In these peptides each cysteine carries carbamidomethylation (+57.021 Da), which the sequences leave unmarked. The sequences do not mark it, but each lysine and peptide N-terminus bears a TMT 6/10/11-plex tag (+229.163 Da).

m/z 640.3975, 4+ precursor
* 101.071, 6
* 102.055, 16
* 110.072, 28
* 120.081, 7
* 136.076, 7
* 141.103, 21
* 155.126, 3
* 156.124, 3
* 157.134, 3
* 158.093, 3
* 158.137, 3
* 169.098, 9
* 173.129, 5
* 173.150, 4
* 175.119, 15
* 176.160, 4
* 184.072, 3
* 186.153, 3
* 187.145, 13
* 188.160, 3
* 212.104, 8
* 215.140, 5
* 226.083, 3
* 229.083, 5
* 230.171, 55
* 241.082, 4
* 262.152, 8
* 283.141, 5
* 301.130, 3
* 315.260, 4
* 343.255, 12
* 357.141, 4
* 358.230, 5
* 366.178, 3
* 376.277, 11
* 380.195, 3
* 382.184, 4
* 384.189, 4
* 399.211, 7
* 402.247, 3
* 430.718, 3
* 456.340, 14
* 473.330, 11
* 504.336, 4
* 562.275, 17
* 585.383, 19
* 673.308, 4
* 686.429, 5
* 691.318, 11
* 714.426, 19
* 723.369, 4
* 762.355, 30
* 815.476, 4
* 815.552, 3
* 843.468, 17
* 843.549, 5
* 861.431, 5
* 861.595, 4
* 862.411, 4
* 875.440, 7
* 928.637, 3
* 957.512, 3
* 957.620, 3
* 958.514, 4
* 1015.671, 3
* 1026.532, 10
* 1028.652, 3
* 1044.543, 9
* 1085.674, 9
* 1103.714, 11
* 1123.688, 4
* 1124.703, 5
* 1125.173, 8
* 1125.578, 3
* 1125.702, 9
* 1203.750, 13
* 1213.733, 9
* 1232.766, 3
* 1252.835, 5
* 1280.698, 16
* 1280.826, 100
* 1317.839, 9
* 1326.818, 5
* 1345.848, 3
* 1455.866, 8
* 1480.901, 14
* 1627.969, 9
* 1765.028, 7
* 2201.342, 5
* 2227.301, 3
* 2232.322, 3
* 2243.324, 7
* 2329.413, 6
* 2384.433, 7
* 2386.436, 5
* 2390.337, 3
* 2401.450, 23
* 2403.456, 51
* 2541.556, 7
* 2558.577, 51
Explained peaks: y1 at 376.277 | y2 at 504.336 | y3 at 861.595 | y5 at 1103.714 | y6 at 1232.766 | y7 at 1345.848 | y12 at 2201.342 | b1 at 358.230 | b3 at 843.549 | b5 at 1085.674 | b6 at 1213.733 | b7 at 1326.818 | b8 at 1455.866 | a3 at 815.552 | parent at 2558.577 | Q immonium at 101.071 | E immonium at 102.055 | intact tag at 230.171
Possible peptides:
#1 QQKLEQLELEKQK (strong, 90%)
Formula: C103[13C]16H204N24[15N]4O32; Bond coverage: 9 of 12; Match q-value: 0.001; Source protein: Protein FAM107B (FAM107B, Q9H098); Species: Homo sapiens; Order not shown by the fragments: Q2-K3, L4-E5, L9-E10

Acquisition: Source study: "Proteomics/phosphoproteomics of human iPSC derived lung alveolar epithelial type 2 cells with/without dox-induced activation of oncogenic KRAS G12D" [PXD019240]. This one is from Homo sapiens. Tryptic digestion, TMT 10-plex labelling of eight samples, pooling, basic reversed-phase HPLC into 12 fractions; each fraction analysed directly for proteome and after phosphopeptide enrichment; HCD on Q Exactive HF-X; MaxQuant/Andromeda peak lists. Recorded for this sample: strain: iPSC line with NKX2-1 GFP and SFTPC tdTomato reporters; material: iPSC-derived alveolar epithelial type 2 cells; genotype: doxycycline-inducible KRAS G12D in AAVS1; extract: whole proteome; tmt mix: doxycycline vs vehicle. enzyme=trypsin. Spectra were acquired on Q Exactive HF-X. Note that fragments of known charge are reported as if singly charged.